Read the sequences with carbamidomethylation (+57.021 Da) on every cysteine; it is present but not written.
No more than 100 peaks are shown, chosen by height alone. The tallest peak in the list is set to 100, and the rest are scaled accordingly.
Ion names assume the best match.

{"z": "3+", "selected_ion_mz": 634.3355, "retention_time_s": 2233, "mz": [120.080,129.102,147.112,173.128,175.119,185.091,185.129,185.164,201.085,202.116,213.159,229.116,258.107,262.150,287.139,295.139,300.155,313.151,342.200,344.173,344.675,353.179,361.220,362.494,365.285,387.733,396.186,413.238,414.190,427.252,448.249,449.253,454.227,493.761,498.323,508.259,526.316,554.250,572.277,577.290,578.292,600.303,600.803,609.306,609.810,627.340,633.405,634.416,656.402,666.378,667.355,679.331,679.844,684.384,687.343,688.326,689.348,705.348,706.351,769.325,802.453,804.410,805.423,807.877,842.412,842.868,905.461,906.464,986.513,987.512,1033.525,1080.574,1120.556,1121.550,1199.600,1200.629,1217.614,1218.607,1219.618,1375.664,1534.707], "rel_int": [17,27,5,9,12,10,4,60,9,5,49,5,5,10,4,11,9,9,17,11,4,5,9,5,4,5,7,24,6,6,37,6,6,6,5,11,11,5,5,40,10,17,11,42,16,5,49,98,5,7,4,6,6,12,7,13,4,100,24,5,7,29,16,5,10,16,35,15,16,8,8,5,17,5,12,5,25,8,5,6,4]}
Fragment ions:
175.119	y1
185.091	internal PS
185.129	internal AL
185.164	a2
201.085	internal EA
213.159	b2
229.116	internal VE
258.107	internal QE
262.150	y2
295.139	internal PSQ-H2O
300.155	internal VEA
313.151	internal PSQ
342.200	b3
344.173	y6-H2O++
344.675	y6-H2O++ M+1
353.179	y6++
361.220	y3
413.238	b4
448.249	y4
449.253	y4 M+1
498.323	a5
508.259	y9-H2O++
526.316	b5
577.290	y5
578.292	y5 M+1
600.303	y11-H2O++
600.803	y11-H2O++ M+1
609.306	y11++
609.810	y11++ M+1
666.378	b7-H2O
679.331	y13-H2O++
684.384	b7
687.343	y6-H2O
688.326	y6-NH3
705.348	y6
706.351	y6 M+1
804.410	y7
905.461	y8
906.464	y8 M+1
1033.525	y9
1120.556	y10
1121.550	y10 M+1
1199.600	y11-H2O
1217.614	y11
1375.664	y13
First choice: LVEALGTPSQTVQESVSR (confidence 99%)
PTMs: none; Elemental formula: C80H137N23O30; Calculated monoisotopic mass: 1899.9902 Da; Mass error: -2.9 ppm; Matched intensity: 66%; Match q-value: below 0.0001; Taxon: Caenorhabditis elegans; Residues whose order the peaks leave open: L1-V2, G6-T7

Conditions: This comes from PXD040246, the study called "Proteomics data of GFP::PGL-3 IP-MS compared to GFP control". Sample: Caenorhabditis elegans. Recorded for this sample: material: embryos; treatment: heat stress (26 °C); extract: GFP-Trap immunoprecipitation. The protein sample was treated with trypsin for digestion. MS2 spectra: HCD, acquired on Orbitrap Exploris 480.